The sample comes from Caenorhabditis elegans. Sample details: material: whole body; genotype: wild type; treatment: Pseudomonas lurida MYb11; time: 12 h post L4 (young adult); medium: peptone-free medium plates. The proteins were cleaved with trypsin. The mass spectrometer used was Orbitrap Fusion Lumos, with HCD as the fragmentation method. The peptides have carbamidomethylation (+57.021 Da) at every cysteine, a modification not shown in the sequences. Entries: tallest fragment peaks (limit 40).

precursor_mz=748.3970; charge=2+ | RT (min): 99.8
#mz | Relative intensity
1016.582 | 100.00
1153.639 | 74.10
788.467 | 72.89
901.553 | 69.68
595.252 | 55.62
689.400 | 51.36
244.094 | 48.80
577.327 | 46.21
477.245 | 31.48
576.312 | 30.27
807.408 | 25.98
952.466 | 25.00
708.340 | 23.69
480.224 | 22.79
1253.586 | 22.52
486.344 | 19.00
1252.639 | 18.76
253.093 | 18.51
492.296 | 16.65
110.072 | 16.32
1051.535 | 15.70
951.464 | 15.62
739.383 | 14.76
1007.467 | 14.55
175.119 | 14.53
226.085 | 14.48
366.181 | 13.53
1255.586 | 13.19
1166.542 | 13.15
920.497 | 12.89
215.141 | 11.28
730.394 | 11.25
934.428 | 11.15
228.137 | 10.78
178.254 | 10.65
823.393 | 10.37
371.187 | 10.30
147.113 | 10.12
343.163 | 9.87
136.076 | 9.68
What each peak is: 110.072 = immonium H | 175.119 = y1 | 226.085 = b2-H2O | 228.137 = int. QV | 244.094 = b2 | 253.093 = int. HD | 343.163 = b3 | 366.181 = int. HDI | 477.245 = y5 | 480.224 = b4 | 576.312 = y6 | 577.327 = y11²⁺ | 595.252 = b5 | 689.400 = y7 | 708.340 = b6 | 788.467 = y8 | 807.408 = b7 | 901.553 = y9 | 920.497 = b8 | 1016.582 = y10 | 1153.639 = y11
Suggested sequence: (fo)-SQVHDIVLVGGSTR (prob. 85%)
PTMs: formylation on the N-terminus
Formula: C63H106N20O22
Bonds covered: 9 of 13
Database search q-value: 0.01
Protein match: Heat shock protein hsp-1 (hsp-1, P09446)
Position in protein: 330-343
Measured neutral mass: 1494.779 Da